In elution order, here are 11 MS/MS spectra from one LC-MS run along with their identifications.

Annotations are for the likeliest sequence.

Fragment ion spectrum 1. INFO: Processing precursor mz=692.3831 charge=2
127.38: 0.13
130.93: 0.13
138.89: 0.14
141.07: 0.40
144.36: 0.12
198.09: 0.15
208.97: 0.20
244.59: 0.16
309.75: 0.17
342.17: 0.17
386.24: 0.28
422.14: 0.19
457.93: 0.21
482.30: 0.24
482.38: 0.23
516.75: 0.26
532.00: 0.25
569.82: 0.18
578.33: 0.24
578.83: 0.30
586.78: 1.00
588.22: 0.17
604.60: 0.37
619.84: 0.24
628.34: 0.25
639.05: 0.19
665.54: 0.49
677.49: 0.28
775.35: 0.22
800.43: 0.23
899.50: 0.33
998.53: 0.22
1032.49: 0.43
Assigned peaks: [(386.24, "y4"), (800.43, "y7"), (899.50, "y8"), (578.33, "y10^2"), (998.53, "b8"), (578.83, "y10^2 iso1")]
Best hit: VEQKVEREPAAK
Certainty: 0.90
Chemical formula: C59H102N18O20

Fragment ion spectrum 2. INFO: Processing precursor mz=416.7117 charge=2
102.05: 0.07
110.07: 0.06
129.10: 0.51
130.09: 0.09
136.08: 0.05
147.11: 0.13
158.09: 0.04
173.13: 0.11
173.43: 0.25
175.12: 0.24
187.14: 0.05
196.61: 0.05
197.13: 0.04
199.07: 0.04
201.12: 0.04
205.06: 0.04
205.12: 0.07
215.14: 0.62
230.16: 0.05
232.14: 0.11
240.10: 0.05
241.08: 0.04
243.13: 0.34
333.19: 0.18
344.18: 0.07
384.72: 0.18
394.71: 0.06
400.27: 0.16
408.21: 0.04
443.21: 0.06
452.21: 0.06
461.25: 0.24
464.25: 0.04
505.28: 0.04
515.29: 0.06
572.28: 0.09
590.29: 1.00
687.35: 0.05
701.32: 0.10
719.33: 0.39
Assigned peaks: [(175.12, "y1"), (232.14, "y2"), (333.19, "y3"), (461.25, "y4"), (590.29, "y5"), (719.33, "y6"), (243.13, "b2"), (158.09, "y1-17"), (572.28, "y5-18"), (701.32, "y6-18"), (215.14, "a2"), (344.18, "a3"), (102.05, "immonium E")]
Best hit: LEEQTGR
Certainty: 0.99
Chemical formula: C33H57N11O14

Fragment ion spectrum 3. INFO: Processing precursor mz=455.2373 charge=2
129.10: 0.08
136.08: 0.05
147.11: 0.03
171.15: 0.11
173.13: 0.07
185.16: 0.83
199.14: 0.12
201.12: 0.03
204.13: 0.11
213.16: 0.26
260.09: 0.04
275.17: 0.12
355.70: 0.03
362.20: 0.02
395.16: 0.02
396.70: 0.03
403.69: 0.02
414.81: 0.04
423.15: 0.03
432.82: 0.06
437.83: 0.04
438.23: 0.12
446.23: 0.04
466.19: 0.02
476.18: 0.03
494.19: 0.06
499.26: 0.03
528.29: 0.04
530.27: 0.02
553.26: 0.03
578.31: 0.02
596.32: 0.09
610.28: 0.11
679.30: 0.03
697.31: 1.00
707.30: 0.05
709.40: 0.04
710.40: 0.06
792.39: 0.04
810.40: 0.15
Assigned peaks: [(147.11, "y1"), (204.13, "y2"), (275.17, "y3"), (438.23, "y4"), (553.26, "y5"), (610.28, "y6"), (697.31, "y7"), (810.40, "y8"), (213.16, "b2"), (129.10, "y1-18"), (679.30, "y7-18"), (792.39, "y8-18"), (396.70, "y8-18^2"), (185.16, "a2"), (446.23, "prec-18^2"), (173.13, "LS-28 internal"), (201.12, "LS internal"), (260.09, "SGD internal"), (423.15, "SGDY internal"), (136.08, "immonium Y")]
Best hit: VLSGDYAGK
Certainty: 0.99
Chemical formula: C40H64N10O14

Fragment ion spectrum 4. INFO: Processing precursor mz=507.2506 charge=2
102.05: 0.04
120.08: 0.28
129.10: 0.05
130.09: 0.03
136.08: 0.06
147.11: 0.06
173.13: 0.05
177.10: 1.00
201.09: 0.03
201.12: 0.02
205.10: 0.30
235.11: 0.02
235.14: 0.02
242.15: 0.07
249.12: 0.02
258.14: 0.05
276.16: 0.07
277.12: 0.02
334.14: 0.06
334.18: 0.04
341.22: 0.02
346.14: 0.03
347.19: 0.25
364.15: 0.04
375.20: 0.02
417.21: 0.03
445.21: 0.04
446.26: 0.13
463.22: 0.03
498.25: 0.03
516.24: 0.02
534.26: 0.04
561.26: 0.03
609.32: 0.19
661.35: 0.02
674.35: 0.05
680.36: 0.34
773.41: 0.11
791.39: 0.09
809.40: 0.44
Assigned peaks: [(147.11, "y1"), (276.16, "y2"), (347.19, "y3"), (446.26, "y4"), (609.32, "y5"), (680.36, "y6"), (809.40, "y7"), (205.10, "b2"), (334.14, "b3"), (129.10, "y1-18"), (130.09, "y1-17"), (258.14, "y2-18"), (791.39, "y7-18"), (177.10, "a2"), (498.25, "prec-18^2"), (201.09, "EA internal"), (235.11, "AY internal"), (249.12, "FE-28 internal"), (277.12, "FE internal"), (334.18, "AYV internal"), (346.14, "EAY-18 internal"), (364.15, "EAY internal"), (463.22, "EAYV internal"), (102.05, "immonium E"), (120.08, "immonium F"), (136.08, "immonium Y")]
Best hit: GFEAYVAEK
Certainty: 0.99
Chemical formula: C47H68N10O15

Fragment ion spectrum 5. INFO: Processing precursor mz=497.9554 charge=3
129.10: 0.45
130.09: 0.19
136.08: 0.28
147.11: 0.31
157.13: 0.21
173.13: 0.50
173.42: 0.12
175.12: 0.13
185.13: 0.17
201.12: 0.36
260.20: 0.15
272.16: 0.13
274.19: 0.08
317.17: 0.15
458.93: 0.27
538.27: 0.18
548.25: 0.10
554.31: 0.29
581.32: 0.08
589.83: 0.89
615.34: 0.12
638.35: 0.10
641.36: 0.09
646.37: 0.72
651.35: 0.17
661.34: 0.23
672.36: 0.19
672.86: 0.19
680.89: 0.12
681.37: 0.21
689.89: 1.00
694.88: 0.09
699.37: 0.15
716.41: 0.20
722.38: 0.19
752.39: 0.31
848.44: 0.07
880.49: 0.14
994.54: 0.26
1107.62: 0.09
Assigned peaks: [(147.11, "y1"), (260.20, "y2"), (638.35, "y5"), (752.39, "y6"), (880.49, "y7"), (994.54, "y8"), (1107.62, "y9"), (554.31, "y9^2"), (589.83, "y10^2"), (646.37, "y11^2"), (689.89, "y12^2"), (201.12, "b2"), (129.10, "y1-18"), (130.09, "y1-17"), (581.32, "y10-17^2"), (680.89, "y12-18^2"), (681.37, "y12-17^2"), (173.13, "a2"), (157.13, "IA-28 internal"), (185.13, "IA internal"), (272.16, "SIA internal"), (136.08, "immonium Y")]
Best hit: LSIALNKNNYTLK
Certainty: 0.99
Chemical formula: C67H114N18O20

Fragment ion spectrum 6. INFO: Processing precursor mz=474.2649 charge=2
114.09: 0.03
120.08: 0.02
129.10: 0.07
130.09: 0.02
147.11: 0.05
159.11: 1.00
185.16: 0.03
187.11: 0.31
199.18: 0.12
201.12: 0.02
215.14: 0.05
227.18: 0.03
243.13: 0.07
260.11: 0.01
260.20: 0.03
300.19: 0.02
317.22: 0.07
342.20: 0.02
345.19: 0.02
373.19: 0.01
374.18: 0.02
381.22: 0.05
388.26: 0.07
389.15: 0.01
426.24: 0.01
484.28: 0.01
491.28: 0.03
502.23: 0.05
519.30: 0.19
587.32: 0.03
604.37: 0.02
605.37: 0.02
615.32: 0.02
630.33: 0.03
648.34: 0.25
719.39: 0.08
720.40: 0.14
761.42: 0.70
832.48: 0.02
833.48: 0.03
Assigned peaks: [(147.11, "y1"), (260.20, "y2"), (317.22, "y3"), (388.26, "y4"), (519.30, "y5"), (648.34, "y6"), (761.42, "y7"), (381.22, "y7^2"), (187.11, "b2"), (300.19, "b3"), (129.10, "y1-18"), (130.09, "y1-17"), (630.33, "y6-18"), (159.11, "a2"), (215.14, "LE-28 internal"), (243.13, "LE internal"), (260.11, "MAG internal"), (342.20, "VLE internal"), (373.19, "MAGI internal"), (374.18, "LEM internal"), (389.15, "EMAG internal")]
Best hit: SVLEMAGIK
Certainty: 0.99
Chemical formula: C41H74N10O13S

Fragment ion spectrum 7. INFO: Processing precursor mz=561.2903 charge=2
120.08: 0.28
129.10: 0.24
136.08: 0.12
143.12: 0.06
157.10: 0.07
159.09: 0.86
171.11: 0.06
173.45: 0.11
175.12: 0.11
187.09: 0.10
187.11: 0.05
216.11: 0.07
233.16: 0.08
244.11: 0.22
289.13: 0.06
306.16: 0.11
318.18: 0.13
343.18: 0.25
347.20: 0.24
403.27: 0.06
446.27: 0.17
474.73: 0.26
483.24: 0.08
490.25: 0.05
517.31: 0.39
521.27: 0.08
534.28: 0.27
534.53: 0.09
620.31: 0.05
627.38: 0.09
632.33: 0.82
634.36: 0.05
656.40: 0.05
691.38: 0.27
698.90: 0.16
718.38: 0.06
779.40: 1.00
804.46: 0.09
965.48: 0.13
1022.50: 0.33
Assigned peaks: [(175.12, "y1"), (347.20, "y3"), (446.27, "y4"), (517.31, "y5"), (632.33, "y6"), (779.40, "y7"), (965.48, "y8"), (483.24, "y8^2"), (1022.50, "y9"), (157.10, "b2"), (343.18, "b3"), (474.73, "y8-17^2"), (129.10, "a2"), (143.12, "AV-28 internal"), (171.11, "AV internal"), (216.11, "GW-28 internal"), (244.11, "GW internal"), (120.08, "immonium F"), (159.09, "immonium W")]
Best hit: VGWFDAVATR
Certainty: 0.99
Chemical formula: C52H76N14O14

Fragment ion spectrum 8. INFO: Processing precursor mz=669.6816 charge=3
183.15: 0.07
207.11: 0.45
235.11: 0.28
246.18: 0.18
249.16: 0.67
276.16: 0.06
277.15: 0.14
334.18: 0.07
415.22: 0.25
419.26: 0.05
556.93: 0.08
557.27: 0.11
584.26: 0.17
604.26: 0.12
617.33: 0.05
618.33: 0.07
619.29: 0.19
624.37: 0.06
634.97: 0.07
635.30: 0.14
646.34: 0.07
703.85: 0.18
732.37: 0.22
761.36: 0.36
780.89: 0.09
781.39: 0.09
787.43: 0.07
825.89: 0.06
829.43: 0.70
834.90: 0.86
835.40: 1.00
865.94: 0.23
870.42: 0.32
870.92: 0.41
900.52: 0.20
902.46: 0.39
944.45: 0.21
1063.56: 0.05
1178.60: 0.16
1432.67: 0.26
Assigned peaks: [(246.18, "y2"), (619.29, "y5"), (732.37, "y6"), (829.43, "y7"), (415.22, "y7^2"), (944.45, "y8"), (1432.67, "y12"), (780.89, "y13^2"), (865.94, "y15^2"), (277.15, "b2"), (334.18, "b3"), (787.43, "b7"), (900.52, "b8"), (1178.60, "b10"), (249.16, "a2"), (584.26, "PIEED internal"), (604.26, "PDLYD internal"), (781.39, "y13^2 iso1")]
Best hit: YIGIKPDLYDPIEEDVK
Certainty: 0.99
Chemical formula: C93H143N19O30

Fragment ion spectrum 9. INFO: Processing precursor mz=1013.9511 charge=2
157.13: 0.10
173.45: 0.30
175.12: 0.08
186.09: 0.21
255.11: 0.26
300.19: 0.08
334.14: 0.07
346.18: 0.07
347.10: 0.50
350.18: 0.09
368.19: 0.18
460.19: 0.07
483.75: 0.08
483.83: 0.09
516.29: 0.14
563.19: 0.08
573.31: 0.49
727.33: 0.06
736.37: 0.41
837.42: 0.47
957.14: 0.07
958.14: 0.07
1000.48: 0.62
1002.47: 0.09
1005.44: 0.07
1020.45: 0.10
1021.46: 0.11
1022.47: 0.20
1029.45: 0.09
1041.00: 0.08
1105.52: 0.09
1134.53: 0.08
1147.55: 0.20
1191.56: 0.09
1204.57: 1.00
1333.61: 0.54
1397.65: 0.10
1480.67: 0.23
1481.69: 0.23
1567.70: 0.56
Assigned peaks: [(175.12, "y1"), (346.18, "y3"), (516.29, "y5"), (573.31, "y6"), (736.37, "y7"), (837.42, "y8"), (1000.48, "y9"), (1147.55, "y10"), (1204.57, "y11"), (1333.61, "y12"), (1480.67, "y13"), (1567.70, "y14"), (186.09, "b2"), (347.10, "b3"), (460.19, "b4"), (1005.44, "prec-17^2"), (334.14, "FEG internal"), (1481.69, "y13 iso1")]
Best hit: ANC[+58.0055]ISFEGFYTYGGLNGR
Certainty: 0.90

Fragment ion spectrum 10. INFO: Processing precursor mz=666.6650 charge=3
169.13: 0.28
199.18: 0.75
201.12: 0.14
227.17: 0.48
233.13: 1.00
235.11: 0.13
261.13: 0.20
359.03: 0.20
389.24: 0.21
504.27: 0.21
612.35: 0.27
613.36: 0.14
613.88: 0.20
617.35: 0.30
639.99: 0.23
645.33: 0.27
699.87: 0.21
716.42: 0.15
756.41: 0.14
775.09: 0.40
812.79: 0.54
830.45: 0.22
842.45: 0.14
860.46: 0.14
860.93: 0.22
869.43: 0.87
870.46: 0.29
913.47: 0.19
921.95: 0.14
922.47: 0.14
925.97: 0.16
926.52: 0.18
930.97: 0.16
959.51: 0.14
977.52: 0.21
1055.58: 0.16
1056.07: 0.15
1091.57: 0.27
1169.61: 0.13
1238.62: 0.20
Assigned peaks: [(389.24, "y3"), (504.27, "y4"), (617.35, "y5"), (716.42, "y6"), (830.45, "y7"), (977.52, "y8"), (1091.57, "y9"), (1238.62, "y10"), (869.43, "y14^2"), (925.97, "y15^2"), (261.13, "b2"), (959.51, "y8-18"), (860.93, "y14-17^2"), (233.13, "a2"), (645.33, "prec-64^3")]
Best hit: M(ox)ITFNHFNFNVLDLEK
Certainty: 0.99
Chemical formula: C92H136N22O26S

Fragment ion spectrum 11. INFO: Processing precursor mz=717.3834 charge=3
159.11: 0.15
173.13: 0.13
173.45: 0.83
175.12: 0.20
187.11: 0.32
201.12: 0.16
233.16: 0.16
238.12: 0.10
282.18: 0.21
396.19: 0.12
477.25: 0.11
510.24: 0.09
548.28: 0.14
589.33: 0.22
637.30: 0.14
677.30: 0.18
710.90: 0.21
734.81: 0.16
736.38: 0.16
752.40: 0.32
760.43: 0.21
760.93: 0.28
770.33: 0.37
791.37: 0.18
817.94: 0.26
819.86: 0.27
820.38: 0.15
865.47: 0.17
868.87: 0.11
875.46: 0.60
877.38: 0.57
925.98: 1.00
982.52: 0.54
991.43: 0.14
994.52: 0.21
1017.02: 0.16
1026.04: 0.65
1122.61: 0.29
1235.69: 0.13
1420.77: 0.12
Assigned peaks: [(175.12, "y1"), (589.33, "y5"), (752.40, "y6"), (865.47, "y7"), (994.52, "y8"), (1122.61, "y9"), (1235.69, "y10"), (1420.77, "y12"), (710.90, "y12^2"), (760.43, "y13^2"), (817.94, "y14^2"), (875.46, "y15^2"), (925.98, "y16^2"), (982.52, "y17^2"), (1026.04, "y18^2"), (187.11, "b2"), (1017.02, "y18-18^2"), (282.18, "b3-18"), (159.11, "a2"), (173.13, "SL-28 internal"), (201.12, "SL internal"), (760.93, "y13^2 iso1")]
Best hit: VSLTDDVGQLKELYSIVDR
Certainty: 0.99
Chemical formula: C94H156N24O33

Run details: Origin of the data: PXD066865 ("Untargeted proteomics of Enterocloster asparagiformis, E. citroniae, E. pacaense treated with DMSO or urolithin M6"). Conditions of this sample: material: cell lysate; treatment: vehicle (DMSO); time: 4 h. Digest: trypsin. Measurements were performed with Orbitrap Fusion as the instrument.